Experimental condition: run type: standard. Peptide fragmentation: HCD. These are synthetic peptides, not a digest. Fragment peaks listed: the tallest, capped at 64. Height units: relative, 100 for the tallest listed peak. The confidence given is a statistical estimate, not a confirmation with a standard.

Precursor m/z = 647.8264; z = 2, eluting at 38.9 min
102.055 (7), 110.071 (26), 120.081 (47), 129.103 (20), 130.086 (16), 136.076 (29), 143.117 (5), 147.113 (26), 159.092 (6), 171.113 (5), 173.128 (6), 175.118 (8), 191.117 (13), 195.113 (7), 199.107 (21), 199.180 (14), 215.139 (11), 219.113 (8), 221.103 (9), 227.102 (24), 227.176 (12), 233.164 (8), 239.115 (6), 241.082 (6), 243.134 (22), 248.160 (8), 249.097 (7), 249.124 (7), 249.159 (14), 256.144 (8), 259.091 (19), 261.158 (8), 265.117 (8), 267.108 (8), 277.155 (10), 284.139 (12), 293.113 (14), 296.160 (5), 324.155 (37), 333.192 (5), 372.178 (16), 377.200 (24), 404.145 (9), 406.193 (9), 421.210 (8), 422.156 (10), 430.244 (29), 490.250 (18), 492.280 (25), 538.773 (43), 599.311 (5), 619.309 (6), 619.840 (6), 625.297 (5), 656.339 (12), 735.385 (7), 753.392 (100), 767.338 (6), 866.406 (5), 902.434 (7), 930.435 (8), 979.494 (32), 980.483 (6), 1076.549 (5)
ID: FAPPEPPEPWK, 0.99
Modified residues: none | Chemical formula: C64H87N13O16 | Calculated mass: 1293.6394 Da | Precursor mass error: -0.9 ppm | Matched intensity: 57% | Bonds covered: 7 of 10 | Residues the ladder does not order: F1-A2, P4-E5, P7-E8
What each peak is: 102.055 is imm(E); 120.081 is imm(F); 129.103 is y(1)-H2O+; 130.086 is y(1)-NH3+; 147.113 is y(1)+; 159.092 is imm(W); 191.117 is a(2)+; 195.113 is int. PP; 199.107 is int. PE-CO; 219.113 is b(2)+; 227.102 is int. PE; 256.144 is int. PW-CO; 284.139 is int. PW; 324.155 is int. PPE; 333.192 is y(2)+; 377.200 is y(6)++; 421.210 is int. PPEP; 430.244 is y(3)+; 490.250 is y(8)++; 538.773 is y(9)++; 656.339 is y(5)+; 735.385 is y(6)-H2O+; 753.392 is y(6)+; 979.494 is y(8)+; 1076.549 is y(9)+